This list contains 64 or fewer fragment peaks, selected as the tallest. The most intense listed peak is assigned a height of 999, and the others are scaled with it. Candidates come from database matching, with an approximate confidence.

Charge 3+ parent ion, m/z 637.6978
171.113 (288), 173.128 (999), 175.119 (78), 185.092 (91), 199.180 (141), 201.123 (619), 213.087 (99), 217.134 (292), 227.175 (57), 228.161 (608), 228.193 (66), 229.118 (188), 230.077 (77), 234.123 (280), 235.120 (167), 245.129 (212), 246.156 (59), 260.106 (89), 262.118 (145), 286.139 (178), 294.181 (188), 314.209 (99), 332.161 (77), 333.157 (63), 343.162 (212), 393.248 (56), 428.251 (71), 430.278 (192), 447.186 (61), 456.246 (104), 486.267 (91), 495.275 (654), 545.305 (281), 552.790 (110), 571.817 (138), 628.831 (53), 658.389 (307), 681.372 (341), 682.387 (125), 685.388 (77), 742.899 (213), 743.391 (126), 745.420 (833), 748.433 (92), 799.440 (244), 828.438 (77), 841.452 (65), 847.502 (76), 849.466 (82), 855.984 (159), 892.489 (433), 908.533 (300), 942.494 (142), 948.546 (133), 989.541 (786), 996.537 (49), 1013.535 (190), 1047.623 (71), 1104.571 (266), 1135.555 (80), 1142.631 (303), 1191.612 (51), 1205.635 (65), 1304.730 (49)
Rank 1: SIILDNLPHPYAIAVFK (prob. 99%)
Mods: none
Formula: C92H143N21O23
Theoretical neutral mass: 1910.0666 Da
Matched intensity: 30%
Bond coverage: 8 of 16
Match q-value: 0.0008
Taxon: Equus caballus
Measured neutral mass: 1910.072 Da
Residues whose order the peaks leave open: S1-I2, N6-L7, P8-H9, P10-A14, F16-K17
Marked peaks: 294.181 = y2, 393.248 = y3, 908.533 = y8, 1142.631 = y10, 571.817 = y10(2+), 685.388 = y12(2+), 742.899 = y13(2+), 799.440 = y14(2+), 855.984 = y15(2+), 201.123 = b2, 314.209 = b3, 849.466 = b8-17, 173.128 = a2, 332.161 = PYA internal, 343.162 = LDN internal, 456.246 = ILDN internal
Probably co-isolated: GIDPFSLDALAR (2+, m/z 637.84): 171.113 = b2, 175.119 = y1, 246.156 = y2, 286.139 = b3, 430.278 = y4, 545.305 = y5, 658.389 = y6, 745.420 = y7, 892.489 = y8, 989.541 = y9, 1104.571 = y10

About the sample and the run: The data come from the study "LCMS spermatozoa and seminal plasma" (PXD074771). This one is from Equus caballus. Ejaculates separated into seminal plasma and sperm pellet; proteins digested and analysed by Vanquish nanoLC with Orbitrap Exploris 240 in DDA mode; Sequest HT search against horse UniProt proteome, 1% FDR. Conditions of this sample: material: seminal plasma. Protease used: trypsin. MS/MS fragmentation: HCD.